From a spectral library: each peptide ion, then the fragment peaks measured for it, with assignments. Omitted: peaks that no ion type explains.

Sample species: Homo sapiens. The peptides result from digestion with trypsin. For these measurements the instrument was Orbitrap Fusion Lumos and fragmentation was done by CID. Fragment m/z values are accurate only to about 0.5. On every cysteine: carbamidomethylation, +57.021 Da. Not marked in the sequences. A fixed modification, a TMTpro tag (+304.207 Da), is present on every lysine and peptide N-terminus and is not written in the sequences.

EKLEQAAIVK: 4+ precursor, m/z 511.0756
275.66=80 y2++, 451.36=999 y1+, 452.33=198 y1+ 13C, 550.34=823 y2+, 654.42=128 b6++, 663.42=177 y3+
689.93=630 b7++, 746.54=241 b8++
Match probability: 0.99

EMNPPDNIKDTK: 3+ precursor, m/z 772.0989
434.31=217 b1+, 451.37=197 y1+, 552.38=623 y2+, 553.37=135 y2+ 13C, 565.26=180 b2+, 663.92=974 y6++
667.36=240 y3+, 679.33=954 b3+, 680.29=311 b3+ 13C, 809.49=149 y9-H2O++, 818.49=999 y9++, 824.53=189 b9++
875.56=156 y10++, 881.99=597 b10++, 940.98=291 y11++, 988.48=548 b6+, 989.49=203 b6+ 13C, 1099.68=141 y4+
Match probability: 0.99

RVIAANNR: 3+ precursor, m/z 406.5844
175.15=114 y1+, 231.22=202 b1++, 372.79=157 b4++, 379.36=147 y7++, 385.25=112 y3-H2O+, 386.10=153 y3-NH3+
400.95=999 precursor-H2O+++, 433.28=139 a1+, 465.29=291 b6++, 474.20=309 y4+, 522.25=459 b7++, 545.18=610 y5+
655.49=77 b3-H2O+, 656.53=129 b3-NH3+, 658.36=88 y6+, 757.44=127 y7+
Match probability: 0.99

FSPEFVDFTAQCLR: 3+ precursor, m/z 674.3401
448.26=893 y3+, 563.81=335 b7++, 576.33=999 y4+, 577.24=487 y4+ 13C, 637.80=685 b8++, 647.36=868 y5+
648.31=446 y5+ 13C, 687.79=340 b9++, 714.35=939 b10-H2O++, 748.39=598 y6+, 765.43=427 b4+, 867.89=967 b12++
895.43=457 y7+, 912.46=445 b5+, 1010.49=329 y8+, 1011.48=633 b6+, 1012.55=410 b6+ 13C, 1126.61=294 b7+
Match probability: 0.99

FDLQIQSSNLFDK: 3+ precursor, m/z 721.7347
451.31=578 y1+, 525.38=124 b6++, 566.35=993 y2+, 568.83=258 b7++, 660.43=124 b9-H2O++, 678.43=140 y9++
695.42=164 y3-H2O+, 713.40=999 y3+, 714.35=443 y3+ 13C, 725.90=248 b10++, 799.41=230 b11++ or y11++, 808.43=535 b4+
809.47=316 b4+ 13C, 826.45=125 y4+, 921.49=429 b5+, 1049.57=229 b6+
Match probability: 0.99